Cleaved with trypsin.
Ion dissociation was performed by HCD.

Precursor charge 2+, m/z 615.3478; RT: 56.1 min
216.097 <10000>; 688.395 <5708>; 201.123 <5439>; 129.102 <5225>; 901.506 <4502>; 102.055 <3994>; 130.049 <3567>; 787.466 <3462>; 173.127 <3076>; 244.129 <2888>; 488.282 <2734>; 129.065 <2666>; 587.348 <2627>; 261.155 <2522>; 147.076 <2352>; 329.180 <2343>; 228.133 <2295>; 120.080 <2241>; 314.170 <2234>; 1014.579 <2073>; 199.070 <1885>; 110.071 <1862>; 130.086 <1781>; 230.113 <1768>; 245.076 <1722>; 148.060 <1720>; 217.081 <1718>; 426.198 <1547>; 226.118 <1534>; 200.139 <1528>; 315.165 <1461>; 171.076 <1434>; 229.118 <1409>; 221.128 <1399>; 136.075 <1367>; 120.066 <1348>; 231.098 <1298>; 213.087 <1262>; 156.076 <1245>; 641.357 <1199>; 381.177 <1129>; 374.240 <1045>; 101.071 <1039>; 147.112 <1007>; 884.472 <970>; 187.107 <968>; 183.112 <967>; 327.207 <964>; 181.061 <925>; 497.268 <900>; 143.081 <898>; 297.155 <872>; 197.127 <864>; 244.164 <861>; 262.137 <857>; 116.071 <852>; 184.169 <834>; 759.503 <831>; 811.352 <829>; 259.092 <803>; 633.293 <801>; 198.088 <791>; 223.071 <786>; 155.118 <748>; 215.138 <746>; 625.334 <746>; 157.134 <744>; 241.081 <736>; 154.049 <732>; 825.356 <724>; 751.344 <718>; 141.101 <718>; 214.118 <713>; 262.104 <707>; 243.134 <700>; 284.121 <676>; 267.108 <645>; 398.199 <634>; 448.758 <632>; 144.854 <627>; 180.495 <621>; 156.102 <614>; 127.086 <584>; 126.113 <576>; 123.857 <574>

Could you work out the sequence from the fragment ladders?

From precursor m/z 615.3478 and charge 2+, the neutral mass comes to 1228.681 Da.

y ions, from the C-terminus, starting at water plus a proton (19.018):
y1 147.112: +128.094 = K
y2 261.155: +114.043 = N
y3 374.240: +113.085 = L/I
y4 488.282: +114.042 = N
y5 587.348: +99.066 = V
y6 688.395: +101.047 = T
y7 787.466: +99.071 = V
y8 901.506: +114.040 = N
y9 1014.579: +113.073 = L/I
Delta (MH+ - last y): 215.11 = a gap that may be K + S, or N + T, or Q + S (this step gives no order)

From a start of one proton (1.007), the b ions read from the N-terminal end:
b2 216.097: +215.090 = a gap that may be N + T, or Q + S (this step gives no order)
b3 329.180: +113.083 = L/I

Combined: <gap 215.090>LNVTVNLNK. These steps give only the mass of each gap. Leu and Ile weigh the same, so both are written L.

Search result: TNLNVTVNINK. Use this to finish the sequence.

TN accounts for the 215.090 gap (calc. 215.091).
Total: 1228.678 Da calculated, 1228.681 Da from the precursor.

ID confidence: firm
Identified fragments: y1-H2O = 129.10, y1-NH3 = 130.09, y1 = 147.11, b2-H2O = 198.09, b2-NH3 = 199.07, b2 = 216.10, y2-NH3 = 244.13, y2 = 261.16, internal NVT-H2O = 297.16, internal NVT = 315.17, b3 = 329.18, y3 = 374.24, b4-NH3 = 426.20, y4 = 488.28, y5 = 587.35, b6-H2O = 625.33, y6 = 688.40, y7 = 787.47, y8-NH3 = 884.47, y8 = 901.51, y9 = 1014.58